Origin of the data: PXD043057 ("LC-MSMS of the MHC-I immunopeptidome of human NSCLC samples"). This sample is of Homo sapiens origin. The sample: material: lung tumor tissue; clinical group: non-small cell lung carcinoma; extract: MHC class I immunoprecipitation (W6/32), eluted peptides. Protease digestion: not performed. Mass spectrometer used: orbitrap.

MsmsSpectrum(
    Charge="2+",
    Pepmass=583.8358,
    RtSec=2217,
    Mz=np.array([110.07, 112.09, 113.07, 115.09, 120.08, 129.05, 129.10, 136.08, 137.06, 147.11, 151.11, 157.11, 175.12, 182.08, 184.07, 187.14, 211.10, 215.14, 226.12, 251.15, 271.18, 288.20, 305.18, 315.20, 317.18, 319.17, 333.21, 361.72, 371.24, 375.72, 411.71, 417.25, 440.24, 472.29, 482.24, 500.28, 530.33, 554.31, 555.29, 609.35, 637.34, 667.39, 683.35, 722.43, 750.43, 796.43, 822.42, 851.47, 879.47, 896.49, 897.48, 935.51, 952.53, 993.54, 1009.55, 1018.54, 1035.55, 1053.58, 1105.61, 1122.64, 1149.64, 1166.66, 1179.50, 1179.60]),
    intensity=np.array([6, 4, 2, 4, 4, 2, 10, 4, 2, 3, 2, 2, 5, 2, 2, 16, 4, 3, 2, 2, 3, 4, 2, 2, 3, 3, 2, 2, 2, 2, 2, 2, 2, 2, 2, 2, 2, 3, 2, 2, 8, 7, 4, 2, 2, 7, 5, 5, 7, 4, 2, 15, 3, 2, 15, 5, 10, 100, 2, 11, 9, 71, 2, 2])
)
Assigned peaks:
ion	m/z
y2 +RL	288.20
y3 +E	417.25
y4 +L	530.33
y5 +H	667.39
y6 +E	796.43
y7 +R	952.53
b2 +TL	215.14
b3 +R	371.24
b4 +E	500.28
b5 +H	637.34
b5^2	319.17
b6 +L	750.43
b6^2	375.72
b7 +E	879.47
b7^2	440.24
y2-NH3	271.18
y7-NH3	935.51
b8-NH3	1018.54
a2	187.14
a4	472.29
a5	609.35
a6	722.43
a7	851.47
prec	1166.66
imm. H	110.07
imm. R-NH3	112.09
Peptide: TLREHLERL, near certain, 99%
Modified residues: none
Monoisotopic mass: 1165.6568 Da
Precursor mass error: +0.2 ppm
Intensity explained: 44%
Backbone bonds with an ion: 6 of 8
Measured neutral mass: 1165.657 Da
Residues the ladder does not order: T1-L2, R8-L9